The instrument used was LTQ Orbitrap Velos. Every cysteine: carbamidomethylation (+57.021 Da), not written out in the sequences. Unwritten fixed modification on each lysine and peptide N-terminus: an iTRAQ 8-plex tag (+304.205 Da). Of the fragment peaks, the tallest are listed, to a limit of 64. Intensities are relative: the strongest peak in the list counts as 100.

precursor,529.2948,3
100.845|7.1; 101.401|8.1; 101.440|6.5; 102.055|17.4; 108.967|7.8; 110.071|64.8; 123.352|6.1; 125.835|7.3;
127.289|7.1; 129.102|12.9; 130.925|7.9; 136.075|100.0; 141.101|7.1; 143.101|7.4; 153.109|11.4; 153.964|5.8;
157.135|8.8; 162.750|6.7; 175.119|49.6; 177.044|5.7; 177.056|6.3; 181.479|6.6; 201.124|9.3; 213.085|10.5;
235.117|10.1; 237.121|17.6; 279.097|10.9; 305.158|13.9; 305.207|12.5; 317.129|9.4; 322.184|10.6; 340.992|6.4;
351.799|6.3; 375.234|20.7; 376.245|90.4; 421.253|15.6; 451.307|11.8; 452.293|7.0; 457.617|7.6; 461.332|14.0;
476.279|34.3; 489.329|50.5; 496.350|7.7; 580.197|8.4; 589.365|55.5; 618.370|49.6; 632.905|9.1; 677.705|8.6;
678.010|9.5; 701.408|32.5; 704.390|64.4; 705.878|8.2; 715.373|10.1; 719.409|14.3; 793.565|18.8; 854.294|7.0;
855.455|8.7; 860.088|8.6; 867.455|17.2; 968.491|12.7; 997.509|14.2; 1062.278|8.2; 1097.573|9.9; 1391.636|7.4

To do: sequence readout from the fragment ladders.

Taking the precursor at m/z 529.2948 with its charge of 3+, we get a neutral mass of 1584.863 Da.

Beginning at water plus a proton (19.018), read the y ions from the C-terminus:
y1 175.119: +156.101 = R
y3 375.234: +200.115 = maybe L/I + S, or T + V; order not shown
y4 476.279: +101.045 = T
y5 589.365: +113.086 = L/I
y6 704.390: +115.025 = D
y7 867.455: +163.065 = Y
y8 968.491: +101.036 = T
MH+ minus the last y ion: 617.38 = a stretch that the mass alone does not identify

b ladder, read from the N-terminal end, beginning with a proton (1.007):
b1 376.245: +375.238 = A with the terminal +304.21
b2 489.329: +113.084 = L/I
b3 618.370: +129.041 = E
b4 719.409: +101.039 = T
b6 997.509: +278.100 = maybe D + Y, or F + M; order not shown

That gives ALETYDLT(200.115 Da)R; these steps do not settle the rest. Mass does not tell L from I, so L stands for either.

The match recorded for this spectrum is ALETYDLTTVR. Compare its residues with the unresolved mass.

200.115 = TV (calculated 200.116)
Its calculated mass is 1584.867 Da, and the precursor gives 1584.863.

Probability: 0.99
Labelled peaks: 102.055: immonium E, 136.075: immonium Y, 175.119: y1, 201.124: internal-TV, 279.097: internal-YD, 305.207: intact tag, 375.234: y3, 376.245: b1, 461.332: a2, 476.279: y4, 489.329: b2, 589.365: y5, 618.370: b3, 701.408: b4-H2O, 704.390: y6, 719.409: b4, 867.455: y7, 968.491: y8, 997.509: b6